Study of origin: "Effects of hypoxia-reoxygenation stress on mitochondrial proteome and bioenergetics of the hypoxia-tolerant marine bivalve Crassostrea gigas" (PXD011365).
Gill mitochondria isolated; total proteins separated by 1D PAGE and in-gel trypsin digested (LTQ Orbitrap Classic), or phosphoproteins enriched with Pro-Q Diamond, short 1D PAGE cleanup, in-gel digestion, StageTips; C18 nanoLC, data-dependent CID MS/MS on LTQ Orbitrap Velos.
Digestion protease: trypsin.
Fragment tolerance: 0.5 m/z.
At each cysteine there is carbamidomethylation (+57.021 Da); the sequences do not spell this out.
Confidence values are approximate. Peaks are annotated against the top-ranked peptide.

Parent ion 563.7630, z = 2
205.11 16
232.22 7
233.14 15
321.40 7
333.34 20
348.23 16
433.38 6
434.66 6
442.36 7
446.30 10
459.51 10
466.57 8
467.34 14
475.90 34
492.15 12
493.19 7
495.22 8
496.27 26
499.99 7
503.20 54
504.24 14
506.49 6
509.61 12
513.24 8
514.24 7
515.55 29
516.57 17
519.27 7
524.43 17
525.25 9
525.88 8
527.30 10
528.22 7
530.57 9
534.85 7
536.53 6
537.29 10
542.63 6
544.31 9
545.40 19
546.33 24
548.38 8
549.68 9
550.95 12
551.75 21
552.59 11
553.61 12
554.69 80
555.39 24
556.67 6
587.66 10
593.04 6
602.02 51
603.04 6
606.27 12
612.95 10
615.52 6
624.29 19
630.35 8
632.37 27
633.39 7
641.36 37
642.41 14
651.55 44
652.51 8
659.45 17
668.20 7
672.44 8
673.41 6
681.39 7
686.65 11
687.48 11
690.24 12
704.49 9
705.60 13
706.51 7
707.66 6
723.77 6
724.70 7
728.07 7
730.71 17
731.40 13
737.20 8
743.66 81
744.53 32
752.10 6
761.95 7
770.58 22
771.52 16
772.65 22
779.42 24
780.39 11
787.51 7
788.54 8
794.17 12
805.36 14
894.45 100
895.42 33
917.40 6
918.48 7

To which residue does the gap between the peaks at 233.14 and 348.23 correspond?
Spacing 115.09 -> aspartate (D), residue mass 115.03.

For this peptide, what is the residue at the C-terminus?
The residue is arginine (R).

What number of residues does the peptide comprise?
Residue count: 10.

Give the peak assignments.
m/z 232.22: y2 +GR
m/z 333.34: y3 +T
m/z 446.30: y4 +L
m/z 503.20: y5 +G
m/z 632.37: y6 +E
m/z 779.42: y7 +F
m/z 894.45: y8 +D
m/z 513.24: y9(2+) +M
m/z 233.14: b2 +TM
m/z 348.23: b3 +D
m/z 495.22: b4 +F
m/z 624.29: b5 +E
m/z 681.39: b6 +G
m/z 606.27: b5-H2O
m/z 205.11: a2
m/z 554.69: precursor-H2O(2+)
m/z 504.24: y5 isotope
m/z 633.39: y6 isotope
m/z 780.39: y7 isotope

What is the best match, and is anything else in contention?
{"TMDFEGLTGR": "99%"}